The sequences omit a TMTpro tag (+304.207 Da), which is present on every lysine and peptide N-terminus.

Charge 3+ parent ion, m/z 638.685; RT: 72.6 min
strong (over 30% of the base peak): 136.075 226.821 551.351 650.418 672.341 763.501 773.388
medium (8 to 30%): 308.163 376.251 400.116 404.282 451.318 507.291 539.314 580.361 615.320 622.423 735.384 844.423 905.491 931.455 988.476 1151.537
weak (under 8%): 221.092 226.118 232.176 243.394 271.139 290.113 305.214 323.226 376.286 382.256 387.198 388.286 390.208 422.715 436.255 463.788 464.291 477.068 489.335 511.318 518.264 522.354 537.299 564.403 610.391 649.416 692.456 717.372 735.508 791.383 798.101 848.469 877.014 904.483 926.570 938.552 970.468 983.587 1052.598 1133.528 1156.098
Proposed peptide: VFVIYGSATGPQTNR, 0.99
Modified residues: only the fixed ones | Theoretical neutral mass: 1913.0332 Da | Explained intensity: 66% | Backbone bonds with an ion: 12 of 14 | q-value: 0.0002 | Protein: Fibronectin type-III domain-containing protein (Bd3028, Q6MIW7) | Species: Bdellovibrio bacteriovorus
Matched peaks: {"136.075": "Imm-Y", "221.092": "int YG", "226.118": "int PQ", "305.214": "tag ion", "308.163": "y_5++", "376.286": "a_1", "387.198": "y_7++", "390.208": "y_3", "404.282": "b_1", "422.715": "y_8++", "518.264": "y_4", "551.351": "b_2", "615.320": "y_5", "622.423": "a_3", "650.418": "b_3", "672.341": "y_6", "735.508": "a_4", "763.501": "b_4", "773.388": "y_7", "844.423": "y_8", "926.570": "b_5", "931.455": "y_9", "970.468": "y_10-H2O", "983.587": "b_6", "988.476": "y_10", "1052.598": "b_7-H2O", "1133.528": "y_11-H2O", "1151.537": "y_11"}

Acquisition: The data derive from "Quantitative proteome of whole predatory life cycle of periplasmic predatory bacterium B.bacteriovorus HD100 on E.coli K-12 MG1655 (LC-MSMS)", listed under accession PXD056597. Origin (species): Bdellovibrio bacteriovorus HD100. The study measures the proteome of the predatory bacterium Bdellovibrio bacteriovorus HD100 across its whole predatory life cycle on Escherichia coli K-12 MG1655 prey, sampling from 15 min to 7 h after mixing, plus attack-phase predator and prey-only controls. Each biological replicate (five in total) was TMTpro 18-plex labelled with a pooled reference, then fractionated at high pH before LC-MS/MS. Sample conditions: strain: HD100 and K-12 MG1655; material: cell pellet; genotype: wild type; medium: Ca/HEPES buffer. Cleaved with trypsin. MS instrument: Orbitrap Fusion Lumos.